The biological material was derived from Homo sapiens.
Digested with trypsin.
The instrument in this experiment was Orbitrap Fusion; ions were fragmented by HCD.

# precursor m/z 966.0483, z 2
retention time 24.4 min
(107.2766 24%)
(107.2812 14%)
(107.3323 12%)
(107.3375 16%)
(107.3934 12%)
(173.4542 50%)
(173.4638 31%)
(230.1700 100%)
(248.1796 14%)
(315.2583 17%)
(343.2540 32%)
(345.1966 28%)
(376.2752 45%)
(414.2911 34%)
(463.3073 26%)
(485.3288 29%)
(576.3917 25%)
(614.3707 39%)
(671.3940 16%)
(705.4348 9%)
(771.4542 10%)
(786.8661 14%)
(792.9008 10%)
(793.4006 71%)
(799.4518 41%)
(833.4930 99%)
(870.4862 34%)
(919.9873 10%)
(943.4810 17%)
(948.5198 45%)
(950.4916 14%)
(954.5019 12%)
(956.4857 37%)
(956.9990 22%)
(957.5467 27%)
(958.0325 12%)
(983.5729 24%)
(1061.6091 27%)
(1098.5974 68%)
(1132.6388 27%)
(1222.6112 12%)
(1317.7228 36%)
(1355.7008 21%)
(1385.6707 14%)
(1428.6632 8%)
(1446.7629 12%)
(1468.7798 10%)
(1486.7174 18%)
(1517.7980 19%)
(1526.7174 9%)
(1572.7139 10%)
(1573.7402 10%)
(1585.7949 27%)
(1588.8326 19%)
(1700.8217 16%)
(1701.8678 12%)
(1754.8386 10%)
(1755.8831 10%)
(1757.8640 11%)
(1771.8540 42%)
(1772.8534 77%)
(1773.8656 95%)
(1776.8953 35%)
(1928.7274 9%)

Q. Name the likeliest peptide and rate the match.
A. (tmt)-LAAEGQAIDGAELSK(tmt), 99%

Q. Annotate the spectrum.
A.
230.1700,intact tag
315.2583,a1
343.2540,b1
376.2752,y1
414.2911,b2
463.3073,y2
485.3288,b3
576.3917,y3
614.3707,b4
671.3940,b5
705.4348,y4
771.4542,a6
799.4518,b6
833.4930,y6
870.4862,b7
948.5198,y7
983.5729,b8
1061.6091,y8
1098.5974,b9
1132.6388,y9
1317.7228,y11
1355.7008,b12
1446.7629,y12
1468.7798,b13
1517.7980,y13
1588.8326,y14

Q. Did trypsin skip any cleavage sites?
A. No missed cleavages.

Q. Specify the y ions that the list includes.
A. y1, y2, y3, y4, y6, y7, y8, y9, y11, y12, y13 and y14.

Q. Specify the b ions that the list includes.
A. b1, b2, b3, b4, b5, b6, b7, b8, b9, b12 and b13.

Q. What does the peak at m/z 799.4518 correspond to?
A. At m/z 799.4518: b6, corresponding to the first 6 residues (LAAEGQ), charge 1+.